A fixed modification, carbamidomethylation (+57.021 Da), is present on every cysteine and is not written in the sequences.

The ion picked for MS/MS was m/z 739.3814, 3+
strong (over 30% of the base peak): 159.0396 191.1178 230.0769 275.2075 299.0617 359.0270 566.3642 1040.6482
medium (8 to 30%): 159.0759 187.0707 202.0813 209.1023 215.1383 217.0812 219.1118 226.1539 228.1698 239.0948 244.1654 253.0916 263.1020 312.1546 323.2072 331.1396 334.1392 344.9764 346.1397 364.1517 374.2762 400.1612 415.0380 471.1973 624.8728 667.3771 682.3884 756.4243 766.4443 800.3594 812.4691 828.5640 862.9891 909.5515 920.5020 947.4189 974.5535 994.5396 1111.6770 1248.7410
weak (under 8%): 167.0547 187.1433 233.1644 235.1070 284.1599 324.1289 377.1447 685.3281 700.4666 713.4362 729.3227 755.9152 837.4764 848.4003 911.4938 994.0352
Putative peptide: [Carbamyl]-DAFDTLFDHAPDKLNVVKK
Confidence: 99%
Elemental formula: C100H154N26O31
Protein's organism: Homo sapiens
Neutral mass: 2215.122 Da
Residues the ladder does not order: P11-D12, L14-V16
Labelled peaks: 159.0396 b1, 187.1433 internal TL-CO, 191.1178 internal AF-CO, 202.0813 a2, 209.1023 internal HA, 215.1383 internal TL, 217.0812 internal DT, 219.1118 internal AF, 228.1698 internal VK, 230.0769 b2, 235.1070 internal FD-CO, 253.0916 internal DH, 263.1020 internal FD, 275.2075 y2, 324.1289 internal DHA, 334.1392 internal AFD, 346.1397 internal FDT-H2O, 364.1517 internal FDT, 374.2762 y3, 377.1447 b3, 400.1612 internal FDH, 471.1973 internal FDHA, 624.8728 y11++, 667.3771 internal PDKLNV, 682.3884 y12++, 700.4666 y6, 755.9152 y13++, 812.4691 y14++, 828.5640 y7, 862.9891 y15++, 911.4938 y16-H2O++, 920.5020 y16++, 994.0352 y17++, 994.5396 y17++ M+1, 1040.6482 y9, 1111.6770 y10, 1248.7410 y11

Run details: Species sampled: Homo sapiens. Sample conditions: material: lung tissue; clinical group: adjacent non-tumor lung; method: label-free LC-MS/MS, Q Exactive, basic reversed-phase fractionation; fraction: bRPLC fraction 02. enzyme=trypsin. Fragmentation = HCD.